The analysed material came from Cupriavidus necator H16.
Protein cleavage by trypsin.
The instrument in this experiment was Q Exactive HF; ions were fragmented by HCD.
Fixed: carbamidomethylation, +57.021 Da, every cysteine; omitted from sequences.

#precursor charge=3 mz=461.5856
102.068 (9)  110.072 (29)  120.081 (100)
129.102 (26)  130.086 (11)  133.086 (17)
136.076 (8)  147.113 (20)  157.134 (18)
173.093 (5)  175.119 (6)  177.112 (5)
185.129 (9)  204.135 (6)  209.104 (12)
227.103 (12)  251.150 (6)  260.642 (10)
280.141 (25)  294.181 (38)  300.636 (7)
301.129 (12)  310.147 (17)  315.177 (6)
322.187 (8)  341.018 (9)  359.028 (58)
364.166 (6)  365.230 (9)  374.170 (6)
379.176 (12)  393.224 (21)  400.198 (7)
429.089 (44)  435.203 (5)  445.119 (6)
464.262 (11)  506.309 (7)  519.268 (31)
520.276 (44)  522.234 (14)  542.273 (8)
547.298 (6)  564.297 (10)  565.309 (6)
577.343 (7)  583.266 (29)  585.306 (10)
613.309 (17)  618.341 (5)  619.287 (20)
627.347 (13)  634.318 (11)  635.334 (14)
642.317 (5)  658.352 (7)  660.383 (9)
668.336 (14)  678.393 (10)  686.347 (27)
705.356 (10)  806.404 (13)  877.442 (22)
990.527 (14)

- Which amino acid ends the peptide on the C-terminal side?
  K = lysine.

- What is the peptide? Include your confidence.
  * IAAHLATANPEFK | 99%

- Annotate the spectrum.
  120.081 = imm. F, 520.276 = y4, 294.181 = y2, 110.072 = imm. H, 129.102 = y1-H2O, 280.141 = internal AAH, 877.442 = y8, 393.224 = b4, 147.113 = y1, 157.134 = a2, 990.527 = y9, 635.334 = y12(2+), 806.404 = y7, 209.104 = internal AH, 227.103 = internal PE, 634.318 = y5, 130.086 = y1-NH3, 705.356 = y6, 678.393 = b7, 260.642 = y4(2+), 564.297 = y10(2+), 365.230 = a4, 660.383 = b7-H2O, 185.129 = b2, 322.187 = internal AHL, 577.343 = b6, 506.309 = b5, 251.150 = internal HL, 374.170 = internal PEF, 173.093 = internal AT

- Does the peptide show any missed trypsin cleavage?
  None were missed.

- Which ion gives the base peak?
  What appears at m/z 120.081 is imm. F, namely the immonium ion of phenylalanine.

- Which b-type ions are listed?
  b2, b4, b5, b6 and b7.